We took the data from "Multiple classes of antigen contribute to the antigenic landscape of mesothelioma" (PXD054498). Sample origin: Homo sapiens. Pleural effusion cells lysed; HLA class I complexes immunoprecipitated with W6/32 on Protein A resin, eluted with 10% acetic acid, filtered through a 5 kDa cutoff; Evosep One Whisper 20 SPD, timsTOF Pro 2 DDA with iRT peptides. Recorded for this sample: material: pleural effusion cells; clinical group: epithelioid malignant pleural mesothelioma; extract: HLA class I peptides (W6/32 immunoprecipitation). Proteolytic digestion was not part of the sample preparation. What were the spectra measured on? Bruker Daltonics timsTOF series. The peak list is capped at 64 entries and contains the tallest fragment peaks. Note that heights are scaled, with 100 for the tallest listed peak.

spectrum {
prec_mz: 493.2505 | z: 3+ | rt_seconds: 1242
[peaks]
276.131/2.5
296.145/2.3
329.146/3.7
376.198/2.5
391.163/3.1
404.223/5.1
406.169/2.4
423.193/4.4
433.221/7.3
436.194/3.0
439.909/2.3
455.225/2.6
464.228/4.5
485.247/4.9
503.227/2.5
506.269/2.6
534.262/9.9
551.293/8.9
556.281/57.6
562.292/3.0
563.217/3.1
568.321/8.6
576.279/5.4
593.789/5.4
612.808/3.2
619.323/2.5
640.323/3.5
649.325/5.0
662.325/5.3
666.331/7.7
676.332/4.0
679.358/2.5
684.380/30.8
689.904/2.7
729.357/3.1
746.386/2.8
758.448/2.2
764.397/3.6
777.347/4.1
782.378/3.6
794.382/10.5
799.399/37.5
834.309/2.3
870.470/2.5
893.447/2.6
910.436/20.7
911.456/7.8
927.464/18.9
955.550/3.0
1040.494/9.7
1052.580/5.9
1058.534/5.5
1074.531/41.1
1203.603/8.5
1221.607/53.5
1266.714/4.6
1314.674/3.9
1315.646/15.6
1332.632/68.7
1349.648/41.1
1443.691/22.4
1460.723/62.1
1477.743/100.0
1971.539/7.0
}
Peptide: KQFFQDKARFY (prob. 0.99)
Mods: none
Calculated monoisotopic mass: 1476.7514 Da
Mass error: -14.7 ppm
Bond coverage: 9 of 10
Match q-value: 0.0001
Source protein: Protein mono-ADP-ribosyltransferase PARP14 (PARP14, Q460N5)
Observed mass: 1476.730 Da
Residues the ladder does not order: F10-Y11
Identified fragments: 276.131 internal QF | 329.146 y2 | 391.163 internal FQD | 404.223 b3 | 423.193 internal QFF | 455.225 y7-H2O^2 | 464.228 y7^2 | 485.247 y3 | 534.262 b4-NH3 | 551.293 b4 | 556.281 y4 | 640.323 b10-NH3^2 | 662.325 b5-NH3 | 666.331 y10-H2O^2 | 679.358 b5 | 684.380 y5 | 777.347 b6-NH3 | 782.378 y6-NH3 | 794.382 b6 | 799.399 y6 | 910.436 y7-NH3 | 927.464 y7 | 1074.531 y8 | 1203.603 y9-H2O | 1221.607 y9 | 1332.632 y10-NH3 | 1349.648 y10 | 1477.743 precursor